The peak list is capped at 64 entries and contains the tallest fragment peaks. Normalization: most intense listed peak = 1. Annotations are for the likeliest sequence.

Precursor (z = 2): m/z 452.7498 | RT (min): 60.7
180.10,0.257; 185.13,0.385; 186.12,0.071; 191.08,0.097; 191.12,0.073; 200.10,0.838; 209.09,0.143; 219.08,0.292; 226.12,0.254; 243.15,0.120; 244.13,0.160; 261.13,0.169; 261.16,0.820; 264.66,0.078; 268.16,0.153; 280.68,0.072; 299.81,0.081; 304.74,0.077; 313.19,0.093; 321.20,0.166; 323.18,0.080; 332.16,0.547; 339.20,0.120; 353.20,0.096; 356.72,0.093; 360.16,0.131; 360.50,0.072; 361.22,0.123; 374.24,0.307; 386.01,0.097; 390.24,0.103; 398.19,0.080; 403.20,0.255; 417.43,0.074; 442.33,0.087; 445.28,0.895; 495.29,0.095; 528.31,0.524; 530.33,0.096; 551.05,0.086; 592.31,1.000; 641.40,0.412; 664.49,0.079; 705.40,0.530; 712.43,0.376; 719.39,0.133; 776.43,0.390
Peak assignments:
261.16  y2 +NK
374.24  y3 +L
445.28  y4 +A
592.31  y5 +M[Oxidation]
705.40  y6 +L
353.20  y6++
776.43  y7 +A
200.10  b3 +GAA
313.19  b4 +L
243.15  y2-H2O
244.13  y2-NH3
528.31  y5-CH4SO
641.40  y6-CH4SO
321.20  y6-CH4SO++
712.43  y7-CH4SO
185.13  internal-AL
191.08  internal-M[Oxidation]A-CO
219.08  internal-M[Oxidation]A
261.13  internal-LM[Oxidation]
332.16  internal-ALM[Oxidation]
403.20  internal-AALM[Oxidation]
Peptide: GAALM[Oxidation]ALNK
Confidence in the match: 0.99
PTMs: oxidation on M5 | Calculated monoisotopic mass: 903.4848 Da | Error: +0.3 ppm | Matched intensity: 75% | Bond coverage: 6 of 8 | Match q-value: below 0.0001 | Organism: Chlorobaculum tepidum | Precursor neutral mass: 903.485 Da

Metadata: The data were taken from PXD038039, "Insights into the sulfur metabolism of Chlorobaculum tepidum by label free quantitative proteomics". The sample analysed here came from Chlorobaculum tepidum TLS. Label-free proteomics of the green sulfur bacterium Chlorobaculum tepidum at different metabolic states: sulfur production (10 h), start (20 h) and end (40 h) of sulfur consumption after incubation. Whole cell lysates and purified extracellular sulfur globules were analysed. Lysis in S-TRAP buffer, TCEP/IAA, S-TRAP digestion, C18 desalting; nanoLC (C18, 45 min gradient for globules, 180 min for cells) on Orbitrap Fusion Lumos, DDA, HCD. The sample: material: whole cell lysate; time: 20 hours post incubation. Proteins were cut into peptides with trypsin. The spectra were recorded with HCD fragmentation.